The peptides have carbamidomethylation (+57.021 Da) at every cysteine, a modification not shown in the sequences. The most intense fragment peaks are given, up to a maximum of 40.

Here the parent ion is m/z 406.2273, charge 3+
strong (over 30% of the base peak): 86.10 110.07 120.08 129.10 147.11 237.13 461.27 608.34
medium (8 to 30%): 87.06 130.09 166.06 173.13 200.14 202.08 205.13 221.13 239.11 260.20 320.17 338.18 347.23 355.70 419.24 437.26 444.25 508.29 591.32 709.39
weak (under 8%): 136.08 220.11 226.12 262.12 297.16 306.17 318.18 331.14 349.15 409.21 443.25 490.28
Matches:
1. VHTVATFNSIK 0.99
Formula: C55H89N15O16 | Mass error: -0.9 ppm | Intensity explained: 83% | From protein: Spectrin alpha chain, non-erythrocytic 1 (SPTAN1, Q13813)
Identified fragments: 86.10 [imm L/I] | 87.06 [imm N] | 110.07 [imm H] | 120.08 [imm F] | 129.10 [y1-H2O] | 130.09 [y1-NH3] | 147.11 [y1] | 202.08 [int NS] | 237.13 [b2] | 239.11 [int HT] | 260.20 [y2] | 262.12 [int FN] | 320.17 [b3-H2O] | 331.14 [int FNS-H2O] | 338.18 [b3] | 347.23 [y3] | 349.15 [int FNS] | 419.24 [b4-H2O] | 444.25 [y4-NH3] | 461.27 [y4] | 490.28 [b5-H2O] | 508.29 [b5] | 591.32 [b6-H2O] | 608.34 [y5] | 709.39 [y6]

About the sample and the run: organism=Homo sapiens. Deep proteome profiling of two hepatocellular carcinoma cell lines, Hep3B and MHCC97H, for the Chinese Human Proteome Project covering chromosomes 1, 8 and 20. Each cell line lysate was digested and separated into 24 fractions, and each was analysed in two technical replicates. Cells lysed in 8 M urea, 50 mM NH4HCO3 and 5 mM IAA; sequential Lys-C/trypsin in-solution digestion; C18 Sep-Pak cleanup; 24 fractions; LC-MS/MS on Q Exactive; Mascot search against Swiss-Prot. Recorded for this sample: run type: fraction series; strain: Hep3B; material: cells; health: hepatocellular carcinoma; method: Q Exactive, data-dependent LC-MS/MS; fraction: fraction 9. Fragmented using HCD.